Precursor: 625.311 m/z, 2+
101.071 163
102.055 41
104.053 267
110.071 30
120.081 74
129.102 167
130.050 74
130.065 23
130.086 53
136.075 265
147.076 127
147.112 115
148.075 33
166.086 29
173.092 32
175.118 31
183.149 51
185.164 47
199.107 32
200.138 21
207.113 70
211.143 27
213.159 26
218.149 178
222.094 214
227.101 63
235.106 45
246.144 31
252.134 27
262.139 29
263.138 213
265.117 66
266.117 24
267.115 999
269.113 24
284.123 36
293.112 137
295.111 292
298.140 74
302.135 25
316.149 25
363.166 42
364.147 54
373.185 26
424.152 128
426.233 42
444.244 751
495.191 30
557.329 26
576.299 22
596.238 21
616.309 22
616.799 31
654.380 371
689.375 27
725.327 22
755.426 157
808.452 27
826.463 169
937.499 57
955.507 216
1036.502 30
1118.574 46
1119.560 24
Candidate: MYEATPIPEAK
Conf.: very high
Mods: none
Elemental formula: C56H88N12O18S
Calculated mass: 1248.6060 Da
Matched intensity: 77%
Backbone bonds with an ion: 9 of 10
Protein's organism: Homo sapiens
Measured neutral mass: 1248.607 Da
Annotation: [(102.055, "E immonium"), (104.053, "M immonium"), (129.102, "y(1)-18"), (130.086, "y(1)-17"), (136.075, "Y immonium"), (147.112, "y(1)"), (173.092, "internal AT"), (183.149, "internal PI-28"), (199.107, "internal TP"), (200.138, "y(2)-18"), (211.143, "internal PI"), (218.149, "y(2)"), (227.101, "internal PE"), (265.117, "internal YE-28"), (267.115, "a(2)"), (284.123, "internal EAT-18"), (293.112, "internal YE"), (295.111, "b(2)"), (298.140, "internal PEA"), (302.135, "internal EAT"), (364.147, "internal YEA"), (424.152, "b(3)"), (426.233, "y(4)-18"), (444.244, "y(4)"), (495.191, "b(4)"), (557.329, "y(5)"), (596.238, "b(5)"), (616.309, "prec-18^2"), (616.799, "prec-17^2"), (654.380, "y(6)"), (755.426, "y(7)"), (808.452, "y(8)-18"), (826.463, "y(8)"), (937.499, "y(9)-18"), (955.507, "y(9)"), (1118.574, "y(10)")]

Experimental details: Species sampled: Homo sapiens. Experimental condition: strain: K562; treatment: none (nuclear proteome); extract: nuclear extract, FASP digest; method: label-free, SAX fractionation; fraction: SAX pH 8. MS/MS fragmentation: HCD.